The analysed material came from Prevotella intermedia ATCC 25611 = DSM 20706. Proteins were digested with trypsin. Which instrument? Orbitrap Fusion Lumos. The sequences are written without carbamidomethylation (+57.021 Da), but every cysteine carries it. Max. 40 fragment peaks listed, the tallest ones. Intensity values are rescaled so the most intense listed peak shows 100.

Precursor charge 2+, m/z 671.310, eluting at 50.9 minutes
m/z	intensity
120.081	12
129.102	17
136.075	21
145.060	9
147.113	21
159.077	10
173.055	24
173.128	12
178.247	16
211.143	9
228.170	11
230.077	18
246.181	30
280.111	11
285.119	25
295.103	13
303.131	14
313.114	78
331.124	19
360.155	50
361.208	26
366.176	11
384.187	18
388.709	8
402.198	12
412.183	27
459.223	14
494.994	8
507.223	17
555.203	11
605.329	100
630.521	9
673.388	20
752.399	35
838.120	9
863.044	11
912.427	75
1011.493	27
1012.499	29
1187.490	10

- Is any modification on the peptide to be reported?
  Yes, this peptide has deamidation on N1.

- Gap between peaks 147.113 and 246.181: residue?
  Measured gap 99.068 versus residue mass 99.068: a match to valine (V).

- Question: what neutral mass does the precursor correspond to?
  Neutral mass: 1340.605 Da; formula: (m/z − 1.00728) × 2.

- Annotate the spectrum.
  147.11	y1
246.18	y2
361.21	y3
605.33	y5
752.40	y6
912.43	y7
1011.49	y8
173.06	b2
230.08	b3
331.12	b4
129.10	y1-H2O
228.17	y2-H2O
313.11	b4-H2O
412.18	b5-H2O
145.06	a2
303.13	a4
159.08	internal-GT
360.16	internal-PFD
459.22	internal-PFDV
507.22	internal-FPFD
120.08	F immonium
1012.50	y8 isotope

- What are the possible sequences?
  N(+0.98)GGTVCFPFDVK, probability 99%

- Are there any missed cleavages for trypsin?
  Missed cleavages: none.

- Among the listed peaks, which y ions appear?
  y1, y2, y3, y5, y6, y7 and y8.

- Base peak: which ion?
  The identity of the m/z 605.329 peak is y5: the last 5 residues (PFDVK), charge 1+.

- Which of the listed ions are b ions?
  b2, b3 and b4.